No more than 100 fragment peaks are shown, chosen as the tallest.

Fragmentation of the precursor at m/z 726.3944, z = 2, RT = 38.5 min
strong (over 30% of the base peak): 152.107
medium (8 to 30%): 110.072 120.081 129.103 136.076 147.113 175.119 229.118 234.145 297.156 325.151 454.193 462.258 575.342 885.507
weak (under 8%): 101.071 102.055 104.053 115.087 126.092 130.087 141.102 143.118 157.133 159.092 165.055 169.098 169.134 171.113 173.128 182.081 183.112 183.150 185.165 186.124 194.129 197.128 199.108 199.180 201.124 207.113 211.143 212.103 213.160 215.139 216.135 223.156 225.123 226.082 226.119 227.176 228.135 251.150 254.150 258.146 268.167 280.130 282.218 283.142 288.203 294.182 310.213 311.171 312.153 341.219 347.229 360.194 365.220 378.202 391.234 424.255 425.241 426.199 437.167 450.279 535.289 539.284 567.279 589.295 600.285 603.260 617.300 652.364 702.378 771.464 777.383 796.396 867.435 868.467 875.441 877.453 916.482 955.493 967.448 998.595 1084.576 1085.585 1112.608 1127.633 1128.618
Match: [Gln->pyro-Glu]-QNVELNK[Crotonyl]LDLSK (0.99)
Molecular formula: C64H106N16O22; Intensity explained: 31%; Bond coverage: 10 of 11; Taxon: Escherichia coli; Order taken from the database: Q1-N2
Fragment matches: 101.07 = imm(Q) | 102.06 = imm(E) | 129.10 = y1-H2O | 130.09 = y1-NH3 | 147.11 = y1 | 216.14 = y2-H2O | 226.08 = b2 | 234.15 = y2 | 297.16 = a3 | 325.15 = b3 | 347.23 = y3 | 424.26 = int(LNK[Crotonyl]) | 425.24 = int(K[Crotonyl]LD) | 426.20 = a4 | 437.17 = b4-NH3 | 454.19 = b4 | 462.26 = y4 | 539.28 = a5 | 567.28 = b5 | 575.34 = y5 | 771.46 = y6 | 885.51 = y7 | 998.60 = y8 | 1127.63 = y9

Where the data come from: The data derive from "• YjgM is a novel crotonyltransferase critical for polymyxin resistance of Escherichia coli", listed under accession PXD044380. The origin of the sample is Escherichia coli. Whole-cell protein digested with trypsin; crotonyl-lysine peptides enriched with anti-crotonyl resin; nanoLC on a 15 cm C18 column with a 40 min gradient; NSI Q Exactive Plus MS/MS. Conditions of this sample: material: whole-cell protein; genotype: wild type; extract: crotonyl-lysine peptide enrichment. Protein digestion was performed with trypsin. Fragmentation was carried out by HCD.